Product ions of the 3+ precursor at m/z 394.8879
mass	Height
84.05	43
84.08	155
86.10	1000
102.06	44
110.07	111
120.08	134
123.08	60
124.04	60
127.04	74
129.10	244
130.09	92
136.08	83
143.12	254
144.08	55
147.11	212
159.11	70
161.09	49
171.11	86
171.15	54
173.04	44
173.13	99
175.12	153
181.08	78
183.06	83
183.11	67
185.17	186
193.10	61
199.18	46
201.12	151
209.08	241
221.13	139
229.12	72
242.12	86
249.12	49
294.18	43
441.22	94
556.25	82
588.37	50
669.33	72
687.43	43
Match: LVTSLLDHER 70%
Precursor neutral mass: 1181.642 Da
Annotation:
mz,ion
84.05,imm E-H2O
86.10,imm L/I
102.06,imm E
110.07,imm H
175.12,y1
185.17,a2
441.22,y3
556.25,y4
669.33,y5

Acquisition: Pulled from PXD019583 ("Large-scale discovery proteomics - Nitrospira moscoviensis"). In terms of species, the sample is from Nitrospira moscoviensis. Sample details: strain: M-1; genome: NZ_CP011801.1; material: cells; medium: NOB mineral salts medium with nitrite; setting: membrane bioreactor, steady state; extract: membrane protein fraction (DDM solubilised). The proteins were cleaved with trypsin. Measurements were performed with Q Exactive as the instrument.